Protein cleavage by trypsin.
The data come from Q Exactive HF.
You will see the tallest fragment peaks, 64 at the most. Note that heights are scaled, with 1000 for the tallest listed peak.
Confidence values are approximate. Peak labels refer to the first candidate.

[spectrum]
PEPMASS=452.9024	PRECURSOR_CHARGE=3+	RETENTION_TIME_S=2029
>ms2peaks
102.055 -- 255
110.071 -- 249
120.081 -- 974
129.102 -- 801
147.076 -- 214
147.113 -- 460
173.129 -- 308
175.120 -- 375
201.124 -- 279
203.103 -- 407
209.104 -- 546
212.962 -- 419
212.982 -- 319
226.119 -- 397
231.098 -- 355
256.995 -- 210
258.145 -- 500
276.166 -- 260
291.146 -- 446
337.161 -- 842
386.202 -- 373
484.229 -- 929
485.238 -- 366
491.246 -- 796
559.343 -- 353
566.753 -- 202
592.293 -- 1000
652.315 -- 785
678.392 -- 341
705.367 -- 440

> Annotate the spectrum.
147.113 -> y1, 491.246 -> y4, 592.293 -> y5, 209.104 -> b2, 337.161 -> b3, 484.229 -> b4, 291.146 -> b5^2, 652.315 -> b6, 129.102 -> y1-18, 258.145 -> y2-17, 386.202 -> y3-18, 102.055 -> Imm-E, 110.071 -> Imm-H, 120.081 -> Imm-F

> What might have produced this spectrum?
AHQFPALTSEQK
Confidence: near certain, 99%